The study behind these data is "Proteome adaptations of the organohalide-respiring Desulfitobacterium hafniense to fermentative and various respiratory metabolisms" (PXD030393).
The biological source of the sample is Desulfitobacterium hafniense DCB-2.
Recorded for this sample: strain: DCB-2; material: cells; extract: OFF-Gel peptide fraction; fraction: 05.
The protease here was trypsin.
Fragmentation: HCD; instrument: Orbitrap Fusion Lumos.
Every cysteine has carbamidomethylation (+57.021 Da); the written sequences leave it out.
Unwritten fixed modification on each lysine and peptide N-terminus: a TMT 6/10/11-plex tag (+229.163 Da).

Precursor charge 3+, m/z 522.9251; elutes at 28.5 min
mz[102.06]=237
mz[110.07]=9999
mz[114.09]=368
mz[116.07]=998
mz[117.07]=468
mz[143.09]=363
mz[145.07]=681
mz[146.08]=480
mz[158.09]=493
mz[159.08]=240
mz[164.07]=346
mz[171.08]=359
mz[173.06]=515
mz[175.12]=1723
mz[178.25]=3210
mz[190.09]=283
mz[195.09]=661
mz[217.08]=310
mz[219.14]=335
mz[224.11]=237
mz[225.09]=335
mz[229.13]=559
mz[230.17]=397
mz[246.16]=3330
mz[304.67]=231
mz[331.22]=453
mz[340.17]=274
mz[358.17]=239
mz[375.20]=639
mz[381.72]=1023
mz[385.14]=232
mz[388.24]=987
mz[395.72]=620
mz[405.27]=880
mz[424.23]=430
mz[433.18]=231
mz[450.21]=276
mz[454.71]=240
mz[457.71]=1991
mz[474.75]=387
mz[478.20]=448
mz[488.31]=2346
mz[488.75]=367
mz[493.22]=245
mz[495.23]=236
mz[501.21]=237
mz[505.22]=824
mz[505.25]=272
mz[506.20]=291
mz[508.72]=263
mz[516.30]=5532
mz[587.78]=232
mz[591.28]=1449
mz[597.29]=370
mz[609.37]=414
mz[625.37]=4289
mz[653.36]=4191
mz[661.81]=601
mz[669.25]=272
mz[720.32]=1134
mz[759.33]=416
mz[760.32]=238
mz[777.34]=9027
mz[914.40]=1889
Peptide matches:
#1 TGQHHGESEEAR (0.99)
Calculated mass: 1565.7385 Da; Error: +9.5 ppm; From protein: Anaerobic ribonucleoside-triphosphate reductase (Dhaf_0351, B8G1P5); Residues: 576-587; Taxon: Desulfitobacterium hafniense; Precursor neutral mass: 1565.753 Da
Explained peaks: {"110.07": "Imm-H", "777.34": "y7", "516.30": "b3", "625.37": "a4", "653.36": "b4", "246.16": "y2", "488.31": "a3", "457.71": "y8^2", "914.40": "y8", "175.12": "y1", "591.28": "y5", "720.32": "y6", "388.24": "b2", "195.09": "int. HG", "375.20": "y3", "395.72": "b5^2", "229.13": "y2-17", "158.09": "y1-17", "331.22": "b1", "424.23": "b6^2", "759.33": "y7-18", "230.17": "whole tag", "488.75": "b7^2", "217.08": "int. ES", "358.17": "y3-17", "760.32": "y7-17", "102.06": "Imm-E", "587.78": "b9-18^2"}